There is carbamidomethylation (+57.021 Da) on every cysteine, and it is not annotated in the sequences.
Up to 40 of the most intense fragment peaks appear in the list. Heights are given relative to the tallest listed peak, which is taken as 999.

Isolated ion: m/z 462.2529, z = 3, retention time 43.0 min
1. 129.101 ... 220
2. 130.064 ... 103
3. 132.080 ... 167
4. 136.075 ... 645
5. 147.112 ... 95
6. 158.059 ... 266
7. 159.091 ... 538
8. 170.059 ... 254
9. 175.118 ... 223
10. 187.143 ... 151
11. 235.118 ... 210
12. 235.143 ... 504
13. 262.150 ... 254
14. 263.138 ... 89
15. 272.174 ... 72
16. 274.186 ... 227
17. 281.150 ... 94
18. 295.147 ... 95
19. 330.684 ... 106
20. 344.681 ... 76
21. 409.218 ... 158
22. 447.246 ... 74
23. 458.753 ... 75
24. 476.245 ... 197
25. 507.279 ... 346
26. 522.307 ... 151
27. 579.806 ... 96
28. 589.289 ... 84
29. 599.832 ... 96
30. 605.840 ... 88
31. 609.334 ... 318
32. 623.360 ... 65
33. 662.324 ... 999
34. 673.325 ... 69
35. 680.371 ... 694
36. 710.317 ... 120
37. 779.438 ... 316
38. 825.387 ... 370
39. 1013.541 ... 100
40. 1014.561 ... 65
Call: WGKPHVASLSFR 99%
Mods: none; Elemental formula: C65H97N19O15; Theoretical neutral mass: 1383.7412 Da; Explained intensity: 37%; Bond coverage: 9 of 11; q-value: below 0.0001; Residues the ladder does not order: G2-K3, S10-F11
Labelled peaks: 175.118 (y1); 409.218 (y3); 522.307 (y4); 609.334 (y5); 680.371 (y6); 779.438 (y7); 458.753 (y8(2+)); 1013.541 (y9); 507.279 (y9(2+)); 599.832 (y11(2+)); 589.289 (b5-17); 295.147 (b5-17(2+)); 344.681 (b6-17(2+)); 159.091 (immonium W)

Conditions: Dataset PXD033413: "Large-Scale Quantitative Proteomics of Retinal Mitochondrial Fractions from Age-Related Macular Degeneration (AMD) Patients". The sample comes from Homo sapiens. Recorded for this sample: material: retinal pigment epithelium, organelle-enriched fraction; clinical group: early AMD (Minnesota Grading System stage 2). The proteins had been digested by trypsin. Instrument used: Orbitrap Fusion Lumos.